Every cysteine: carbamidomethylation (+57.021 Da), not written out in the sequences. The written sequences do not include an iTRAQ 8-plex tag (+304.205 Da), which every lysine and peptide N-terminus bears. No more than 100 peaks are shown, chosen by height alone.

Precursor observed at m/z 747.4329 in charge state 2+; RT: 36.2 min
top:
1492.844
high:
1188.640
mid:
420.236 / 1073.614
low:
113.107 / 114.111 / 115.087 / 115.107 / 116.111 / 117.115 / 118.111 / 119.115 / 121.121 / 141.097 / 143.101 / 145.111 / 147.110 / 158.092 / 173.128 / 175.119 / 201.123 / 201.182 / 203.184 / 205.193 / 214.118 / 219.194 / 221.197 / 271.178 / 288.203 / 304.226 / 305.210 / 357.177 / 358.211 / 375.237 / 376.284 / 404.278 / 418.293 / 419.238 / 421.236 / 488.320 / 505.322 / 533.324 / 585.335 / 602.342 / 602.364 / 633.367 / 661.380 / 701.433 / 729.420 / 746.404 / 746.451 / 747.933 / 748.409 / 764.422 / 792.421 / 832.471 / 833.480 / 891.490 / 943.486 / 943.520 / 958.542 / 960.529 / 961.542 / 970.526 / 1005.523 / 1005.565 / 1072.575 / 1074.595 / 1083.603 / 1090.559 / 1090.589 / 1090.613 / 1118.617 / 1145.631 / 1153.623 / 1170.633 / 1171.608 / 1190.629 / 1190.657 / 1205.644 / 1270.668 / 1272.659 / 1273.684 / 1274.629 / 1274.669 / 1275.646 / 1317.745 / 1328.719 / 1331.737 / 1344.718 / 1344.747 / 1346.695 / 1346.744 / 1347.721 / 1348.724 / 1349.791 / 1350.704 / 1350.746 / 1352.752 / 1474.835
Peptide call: VEGGTPLFTLR 0.99
Modifications: only the fixed ones
Cleavages seen: 5 of 10
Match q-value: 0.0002
Source protein: Dihydrolipoyllysine-residue succinyltransferase component of 2-oxoglutarate dehydrogenase complex, mitochondrial (Dlst, Q9D2G2)
Location: 135-145
Protein's organism: Mus musculus
Annotation: y1 = 175.119; y2 = 288.203; y9 = 961.542; y10 = 1090.589; b1 = 404.278; b2 = 533.324; b7 = 958.542; y1-17 = 158.092; y2-17 = 271.178; y10-18 = 1072.575; a1 = 376.284; int PLF = 358.211; whole tag = 305.210; reporter ion = 113.107; reporter ion = 114.111; reporter ion = 115.107; reporter ion = 116.111; reporter ion = 117.115; reporter ion = 118.111; reporter ion = 119.115; reporter ion = 121.121

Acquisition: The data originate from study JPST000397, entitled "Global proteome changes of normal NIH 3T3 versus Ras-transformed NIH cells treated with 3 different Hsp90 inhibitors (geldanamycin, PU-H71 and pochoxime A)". Taxonomy: Mus musculus. The protease used was trypsin. MS instrument: TripleTOF 5600.